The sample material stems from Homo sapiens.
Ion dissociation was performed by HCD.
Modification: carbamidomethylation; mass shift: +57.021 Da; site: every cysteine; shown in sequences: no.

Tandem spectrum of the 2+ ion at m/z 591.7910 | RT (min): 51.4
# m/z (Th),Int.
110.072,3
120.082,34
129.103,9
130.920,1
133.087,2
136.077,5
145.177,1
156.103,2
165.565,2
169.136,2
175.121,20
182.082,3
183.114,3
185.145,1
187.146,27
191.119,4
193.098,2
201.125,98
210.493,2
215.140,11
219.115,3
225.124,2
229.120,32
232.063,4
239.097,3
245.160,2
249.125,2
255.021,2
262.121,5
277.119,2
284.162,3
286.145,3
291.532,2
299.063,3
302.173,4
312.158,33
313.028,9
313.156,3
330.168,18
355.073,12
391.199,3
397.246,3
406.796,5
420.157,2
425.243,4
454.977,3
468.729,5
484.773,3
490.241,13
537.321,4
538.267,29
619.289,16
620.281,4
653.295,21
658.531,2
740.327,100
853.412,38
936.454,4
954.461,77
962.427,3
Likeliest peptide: DITLSDFTDR
Chance of being right: 0.99
Other possibilities: none
Modifications: none
Calculated mass: 1181.5564 Da
Precursor error: +9.3 ppm
Intensity explained: 78%
Protein: Indolethylamine N-methyltransferase (INMT, O95050)
Taxon: Homo sapiens
Observed mass: 1181.567 Da
Order taken from the database: D1-I2, T8-D9
Matched peaks:
- imm(F), 120.082
- y1, 175.121
- internal IT-CO, 187.146
- a2, 201.125
- internal IT, 215.140
- b2, 229.120
- internal FT, 249.125
- a3, 302.173
- b3-H2O, 312.158
- b3, 330.168
- y3, 391.199
- b4-H2O, 425.243
- y8-H2O²⁺, 468.729
- y4, 538.267
- y5, 653.295
- y6, 740.327
- y7, 853.412
- y8-H2O, 936.454
- y8, 954.461